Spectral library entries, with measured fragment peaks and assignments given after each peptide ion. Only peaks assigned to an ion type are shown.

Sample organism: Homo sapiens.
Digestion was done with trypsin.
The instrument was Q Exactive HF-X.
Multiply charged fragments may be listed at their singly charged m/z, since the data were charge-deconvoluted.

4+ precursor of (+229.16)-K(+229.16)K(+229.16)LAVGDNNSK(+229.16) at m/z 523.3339
[
230.171/100 = tag ion
376.277/49 = y(1)
463.309/59 = y(2)
559.435/9 = a(1)
577.352/17 = y(3)
944.689/25 = b(2)
1029.777/36 = a(3)
1057.773/37 = b(3)
1100.815/35 = a(4)
1128.811/99 = b(4)
1199.884/26 = a(5)
1227.879/30 = b(5)
1284.900/17 = b(6)
1399.930/55 = b(7)
1485.974/13 = a(8)
1513.972/26 = b(8)
1514.972/45 = b(8) iso1
1610.989/9 = b(9)-17
1628.013/10 = b(9)
]
Confidence: near certain